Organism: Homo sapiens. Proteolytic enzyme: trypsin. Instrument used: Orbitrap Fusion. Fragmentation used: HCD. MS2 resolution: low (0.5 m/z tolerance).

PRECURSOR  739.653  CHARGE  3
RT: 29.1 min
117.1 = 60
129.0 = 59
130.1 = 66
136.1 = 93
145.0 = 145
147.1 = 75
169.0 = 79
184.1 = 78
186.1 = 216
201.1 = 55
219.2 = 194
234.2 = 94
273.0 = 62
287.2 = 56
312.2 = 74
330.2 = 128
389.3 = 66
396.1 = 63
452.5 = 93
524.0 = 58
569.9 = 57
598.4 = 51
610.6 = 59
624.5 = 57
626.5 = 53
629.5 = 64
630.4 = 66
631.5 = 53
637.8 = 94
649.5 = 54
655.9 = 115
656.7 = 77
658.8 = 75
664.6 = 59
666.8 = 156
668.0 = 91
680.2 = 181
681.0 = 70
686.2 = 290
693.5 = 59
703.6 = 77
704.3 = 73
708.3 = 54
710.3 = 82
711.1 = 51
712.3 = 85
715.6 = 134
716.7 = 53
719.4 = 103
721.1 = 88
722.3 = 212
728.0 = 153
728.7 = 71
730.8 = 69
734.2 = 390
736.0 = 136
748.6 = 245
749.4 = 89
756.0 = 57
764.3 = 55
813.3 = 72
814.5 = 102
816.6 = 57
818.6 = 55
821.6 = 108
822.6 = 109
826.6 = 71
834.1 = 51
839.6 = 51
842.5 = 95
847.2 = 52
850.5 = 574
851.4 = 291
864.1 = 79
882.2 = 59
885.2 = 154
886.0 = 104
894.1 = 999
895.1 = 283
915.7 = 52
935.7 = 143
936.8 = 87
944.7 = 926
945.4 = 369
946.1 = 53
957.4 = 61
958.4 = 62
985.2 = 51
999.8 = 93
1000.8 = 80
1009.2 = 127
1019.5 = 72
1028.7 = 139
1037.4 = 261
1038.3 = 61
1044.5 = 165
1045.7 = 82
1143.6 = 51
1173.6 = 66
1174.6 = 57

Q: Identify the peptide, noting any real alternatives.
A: GSGQTSGFGQHESGSGQSSGYSK
Conf.: confident
Other possibilities: none found

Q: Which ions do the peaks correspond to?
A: y1 (147.1); y2 (234.2); y10 (957.4); y13 2+ (655.9); y15 2+ (748.6); y17 2+ (850.5); y18 2+ (894.1); y19 2+ (944.7); y21 2+ (1037.4); b2 (145.0); b4 (330.2); b8 (722.3); y1-NH3 (130.1); y18-H2O 2+ (885.2); b3-H2O (184.1); b4-H2O (312.2); a2 (117.1); y11 or b11 (1044.5); imm Y (136.1)